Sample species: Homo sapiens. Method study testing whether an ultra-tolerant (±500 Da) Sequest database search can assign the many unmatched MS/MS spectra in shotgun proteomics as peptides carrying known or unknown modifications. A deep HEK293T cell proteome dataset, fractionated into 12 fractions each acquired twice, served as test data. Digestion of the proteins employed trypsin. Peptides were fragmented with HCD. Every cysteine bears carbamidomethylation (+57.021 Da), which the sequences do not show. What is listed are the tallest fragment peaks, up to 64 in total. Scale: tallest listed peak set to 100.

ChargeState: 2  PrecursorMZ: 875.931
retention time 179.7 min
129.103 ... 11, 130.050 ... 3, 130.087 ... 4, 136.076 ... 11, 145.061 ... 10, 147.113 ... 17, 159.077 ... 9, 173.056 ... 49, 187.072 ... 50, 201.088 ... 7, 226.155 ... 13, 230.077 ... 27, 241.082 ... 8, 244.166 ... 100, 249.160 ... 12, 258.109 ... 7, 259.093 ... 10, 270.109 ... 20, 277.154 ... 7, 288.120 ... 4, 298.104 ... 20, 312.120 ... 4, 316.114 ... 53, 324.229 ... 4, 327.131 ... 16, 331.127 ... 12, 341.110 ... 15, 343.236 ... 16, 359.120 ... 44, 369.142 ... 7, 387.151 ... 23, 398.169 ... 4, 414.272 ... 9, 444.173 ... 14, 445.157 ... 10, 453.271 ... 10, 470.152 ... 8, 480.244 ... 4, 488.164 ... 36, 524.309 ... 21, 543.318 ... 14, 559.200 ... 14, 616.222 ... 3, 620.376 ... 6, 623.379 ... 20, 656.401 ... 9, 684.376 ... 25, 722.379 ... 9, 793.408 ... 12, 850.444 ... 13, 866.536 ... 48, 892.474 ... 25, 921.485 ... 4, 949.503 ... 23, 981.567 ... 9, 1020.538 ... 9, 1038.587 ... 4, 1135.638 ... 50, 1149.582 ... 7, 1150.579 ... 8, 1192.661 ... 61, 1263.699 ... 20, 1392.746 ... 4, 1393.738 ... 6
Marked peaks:
129.103: y1-H2O+
130.087: y1-NH3+
145.061: a1+
147.113: y1+
159.077: int. GE-CO
173.056: b1+
187.072: int. GE
201.088: int. EA
226.155: y2-H2O+
230.077: b2+
241.082: int. EE-H2O
244.166: y2+
258.109: int. EAG
259.093: int. EE
270.109: int. PGD
298.104: int. GEE-H2O
316.114: int. GEE
324.229: int. PLL
327.131: int. GPGD
331.127: a3+
341.110: b3-H2O+
343.236: y3+
359.120: b3+
387.151: int. GEEA
414.272: y4+
453.271: int. PLLE
470.152: b4-H2O+
480.244: int. PGDPL
488.164: b4+
524.309: int. PLLEA
543.318: y5+
559.200: b5+
616.222: b6+
623.379: int. PLLEAV
656.401: y6+
866.536: y8+
981.567: y9+
1038.587: y10+
1135.638: y11+
1192.661: y12+
1263.699: y13+
1392.746: y14+
1393.738: y14+ isotope
ID: (carb)-EGEEAGPGDPLLEAVPK
Match confidence: 99%
Chemical formula: C75H119N19O29
Monoisotopic mass: 1749.8421 Da
Bond coverage: 15 of 16
Species: Homo sapiens
Observed mass: 1749.847 Da
Residues the ladder does not order: P10-L11